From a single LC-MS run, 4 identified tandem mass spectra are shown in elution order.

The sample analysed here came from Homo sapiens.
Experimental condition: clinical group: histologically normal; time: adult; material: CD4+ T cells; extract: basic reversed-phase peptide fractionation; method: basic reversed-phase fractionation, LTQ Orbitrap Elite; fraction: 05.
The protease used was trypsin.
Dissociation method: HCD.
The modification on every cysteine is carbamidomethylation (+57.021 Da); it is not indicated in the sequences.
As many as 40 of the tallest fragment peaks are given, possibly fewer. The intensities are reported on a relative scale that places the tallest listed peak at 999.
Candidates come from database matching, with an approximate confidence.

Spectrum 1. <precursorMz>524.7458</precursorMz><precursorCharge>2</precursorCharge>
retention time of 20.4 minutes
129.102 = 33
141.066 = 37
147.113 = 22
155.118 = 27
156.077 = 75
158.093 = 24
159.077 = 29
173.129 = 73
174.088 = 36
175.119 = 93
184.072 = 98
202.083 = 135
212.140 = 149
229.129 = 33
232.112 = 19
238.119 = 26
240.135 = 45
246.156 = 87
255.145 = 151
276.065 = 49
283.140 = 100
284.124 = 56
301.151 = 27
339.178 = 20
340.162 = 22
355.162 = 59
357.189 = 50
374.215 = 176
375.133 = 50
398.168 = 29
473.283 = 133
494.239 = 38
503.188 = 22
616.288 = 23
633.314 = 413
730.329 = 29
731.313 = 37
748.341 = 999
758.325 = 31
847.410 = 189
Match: [Carbamyl]-GTVDCVQAR
Conf.: secure
Mass error: +0.3 ppm
Identified fragments: y1 (175.119), y2 (246.156), y3 (374.215), y4 (473.283), y5 (633.314), y6 (748.341), y7 (847.410), b2 (202.083), b3 (301.151), y1-17 (158.093), y2-17 (229.129), y3-17 (357.189), y5-17 (616.288), y6-18 (730.329), y6-17 (731.313), b2-18 (184.072), b3-18 (283.140), b4-18 (398.168), a2 (174.088), int(DC) (276.065), int(VDC) (375.133), int(DCVQ) (503.188)

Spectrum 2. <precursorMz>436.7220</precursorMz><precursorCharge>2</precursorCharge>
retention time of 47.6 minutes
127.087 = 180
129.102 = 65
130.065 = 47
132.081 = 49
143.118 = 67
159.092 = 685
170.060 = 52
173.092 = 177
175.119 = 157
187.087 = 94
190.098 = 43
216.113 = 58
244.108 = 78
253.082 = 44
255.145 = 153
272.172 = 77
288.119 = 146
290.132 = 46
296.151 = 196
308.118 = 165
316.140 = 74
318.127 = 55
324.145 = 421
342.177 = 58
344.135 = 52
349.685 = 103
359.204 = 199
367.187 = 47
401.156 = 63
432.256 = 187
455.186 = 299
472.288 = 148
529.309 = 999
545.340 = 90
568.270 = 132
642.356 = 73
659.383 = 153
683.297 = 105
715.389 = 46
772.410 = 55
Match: [Carbamyl]-GGWGISPR
Conf.: secure
Mass error: -0.7 ppm
Identified fragments: y1 (175.119), y2 (272.172), y3 (359.204), y4 (472.288), y5 (529.309), y6 (715.389), y7 (772.410), b3 (344.135), b4 (401.156), y2-17 (255.145), y3-17 (342.177), y6-17(2+) (349.685), a3 (316.140), int(GW-28) (216.113), int(GW) (244.108), immonium W (159.092)

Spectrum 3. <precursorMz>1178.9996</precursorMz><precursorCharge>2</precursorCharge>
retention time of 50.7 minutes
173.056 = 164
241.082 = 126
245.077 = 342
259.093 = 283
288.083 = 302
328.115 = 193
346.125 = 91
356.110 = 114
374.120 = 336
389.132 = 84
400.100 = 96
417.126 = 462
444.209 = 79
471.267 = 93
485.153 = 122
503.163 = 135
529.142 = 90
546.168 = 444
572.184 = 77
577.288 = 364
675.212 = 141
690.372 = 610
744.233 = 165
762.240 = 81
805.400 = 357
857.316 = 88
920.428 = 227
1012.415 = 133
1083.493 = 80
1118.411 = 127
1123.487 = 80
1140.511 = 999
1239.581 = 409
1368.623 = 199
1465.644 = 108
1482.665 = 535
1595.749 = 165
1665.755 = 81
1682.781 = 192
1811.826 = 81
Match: [Carbamyl]-EDEEESLNEVGYDDIGGCRK
Conf.: secure
Mass error: +3.6 ppm
Identified fragments: y5 (577.288), y6 (690.372), y7 (805.400), y8 (920.428), y9 (1083.493), y10 (1140.511), y11 (1239.581), y12 (1368.623), y13 (1482.665), y14 (1595.749), y15 (1682.781), y16 (1811.826), b1 (173.056), b2 (288.083), b3 (417.126), b4 (546.168), b5 (675.212), b6 (762.240), b9 (1118.411), y10-17 (1123.487), y13-17 (1465.644), y15-17 (1665.755), b6-18 (744.233), b7-18 (857.316), a3 (389.132), int(EE-18) (241.082), int(DE) (245.077), int(EE) (259.093), int(EES-18) (328.115), int(EES) (346.125), int(DEE-18) (356.110), int(DEE) (374.120), int(ESLN) (444.209), int(DEEE) (503.163)

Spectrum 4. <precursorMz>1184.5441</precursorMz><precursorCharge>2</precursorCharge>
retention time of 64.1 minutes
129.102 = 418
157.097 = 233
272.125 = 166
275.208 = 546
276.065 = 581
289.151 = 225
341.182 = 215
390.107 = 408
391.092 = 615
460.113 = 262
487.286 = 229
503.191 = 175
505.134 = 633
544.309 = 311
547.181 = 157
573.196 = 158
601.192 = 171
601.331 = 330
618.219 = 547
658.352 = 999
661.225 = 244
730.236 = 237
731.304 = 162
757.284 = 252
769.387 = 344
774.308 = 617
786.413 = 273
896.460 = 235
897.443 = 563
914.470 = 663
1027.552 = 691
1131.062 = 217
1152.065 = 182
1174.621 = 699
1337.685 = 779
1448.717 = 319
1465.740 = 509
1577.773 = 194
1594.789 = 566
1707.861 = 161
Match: [Carbamyl]-IDCDNLEQYFIQQGGGPDKK
Conf.: secure
Mass error: -2.7 ppm
Identified fragments: y2 (275.208), y4 (487.286), y5 (544.309), y6 (601.331), y7 (658.352), y8 (786.413), y9 (914.470), y10 (1027.552), y11 (1174.621), y12 (1337.685), y13 (1465.740), y14 (1594.789), y15 (1707.861), b1 (157.097), b2 (272.125), b4 (547.181), b5 (661.225), b6 (774.308), y8-17 (769.387), y9-18 (896.460), y9-17 (897.443), y13-17 (1448.717), y14-17 (1577.773), b6-17 (757.284), a1 (129.102), int(DC) (276.065), int(PDK) (341.182), int(CDN) (390.107), int(DCD) (391.092), int(CDNL) (503.191), int(DCDN) (505.134)